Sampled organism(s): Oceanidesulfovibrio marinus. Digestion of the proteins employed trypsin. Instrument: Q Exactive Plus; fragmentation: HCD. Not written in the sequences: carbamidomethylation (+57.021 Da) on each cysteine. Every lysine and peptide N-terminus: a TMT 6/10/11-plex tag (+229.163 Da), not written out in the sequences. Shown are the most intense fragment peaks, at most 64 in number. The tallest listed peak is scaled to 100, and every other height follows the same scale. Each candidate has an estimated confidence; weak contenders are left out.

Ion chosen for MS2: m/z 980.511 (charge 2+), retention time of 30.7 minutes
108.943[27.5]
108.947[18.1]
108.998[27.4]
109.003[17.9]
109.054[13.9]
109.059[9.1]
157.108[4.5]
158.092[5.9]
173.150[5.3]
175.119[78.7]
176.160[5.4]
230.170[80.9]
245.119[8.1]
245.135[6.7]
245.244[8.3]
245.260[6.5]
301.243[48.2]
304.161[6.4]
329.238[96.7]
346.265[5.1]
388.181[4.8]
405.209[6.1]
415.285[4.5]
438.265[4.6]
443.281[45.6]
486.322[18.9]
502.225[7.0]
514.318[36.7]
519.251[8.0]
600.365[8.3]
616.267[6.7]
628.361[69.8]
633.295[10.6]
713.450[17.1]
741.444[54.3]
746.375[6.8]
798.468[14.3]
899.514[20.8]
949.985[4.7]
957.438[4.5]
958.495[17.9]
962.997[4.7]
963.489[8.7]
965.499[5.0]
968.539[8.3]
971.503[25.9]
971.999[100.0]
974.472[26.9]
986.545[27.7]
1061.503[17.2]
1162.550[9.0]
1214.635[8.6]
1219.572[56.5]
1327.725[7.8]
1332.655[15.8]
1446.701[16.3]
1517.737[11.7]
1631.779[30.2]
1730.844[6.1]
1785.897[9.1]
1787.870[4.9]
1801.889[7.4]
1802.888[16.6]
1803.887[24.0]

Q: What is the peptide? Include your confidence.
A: VNANIGTSPMLNNTER
Confidence: near certain

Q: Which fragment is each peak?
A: y1 (175.119) | y2 (304.161) | y3 (405.209) | y4 (519.251) | y5 (633.295) | y6 (746.375) | y8 (974.472) | y9 (1061.503) | y10 (1162.550) | y11 (1219.572) | y12 (1332.655) | y13 (1446.701) | y14 (1517.737) | y15 (1631.779) | b1 (329.238) | b2 (443.281) | b3 (514.318) | b4 (628.361) | b5 (741.444) | b6 (798.468) | b7 (899.514) | b8 (986.545) | b10 (1214.635) | b11 (1327.725) | b15 (1785.897) | y1-H2O (157.108) | y1-NH3 (158.092) | y3-NH3 (388.181) | y4-NH3 (502.225) | y5-NH3 (616.267) | y8-NH3 (957.438) | b8-H2O (968.539) | a1 (301.243) | a2 (415.285) | a3 (486.322) | a4 (600.365) | a5 (713.450) | p-H2O^2 (971.503) | p-NH3^2 (971.999) | cleaved tag (230.170)